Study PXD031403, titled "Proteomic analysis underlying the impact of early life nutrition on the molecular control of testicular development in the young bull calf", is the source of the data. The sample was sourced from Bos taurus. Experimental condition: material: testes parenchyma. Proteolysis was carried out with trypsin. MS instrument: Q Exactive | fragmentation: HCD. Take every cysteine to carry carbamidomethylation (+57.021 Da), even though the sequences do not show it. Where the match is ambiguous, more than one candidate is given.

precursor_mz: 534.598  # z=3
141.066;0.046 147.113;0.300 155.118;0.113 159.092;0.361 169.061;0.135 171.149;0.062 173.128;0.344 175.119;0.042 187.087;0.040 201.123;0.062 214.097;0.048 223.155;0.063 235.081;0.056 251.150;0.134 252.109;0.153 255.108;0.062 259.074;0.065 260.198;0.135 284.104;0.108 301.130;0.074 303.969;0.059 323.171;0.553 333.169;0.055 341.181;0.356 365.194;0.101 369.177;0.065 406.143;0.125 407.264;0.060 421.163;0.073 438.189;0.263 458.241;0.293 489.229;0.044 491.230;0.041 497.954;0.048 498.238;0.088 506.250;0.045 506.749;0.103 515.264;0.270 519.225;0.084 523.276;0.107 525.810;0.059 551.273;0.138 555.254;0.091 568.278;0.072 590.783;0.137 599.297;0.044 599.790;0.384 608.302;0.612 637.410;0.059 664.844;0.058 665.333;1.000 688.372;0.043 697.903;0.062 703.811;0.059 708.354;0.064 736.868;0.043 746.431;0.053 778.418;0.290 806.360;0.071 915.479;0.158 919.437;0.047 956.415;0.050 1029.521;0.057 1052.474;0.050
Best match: no peptide assigned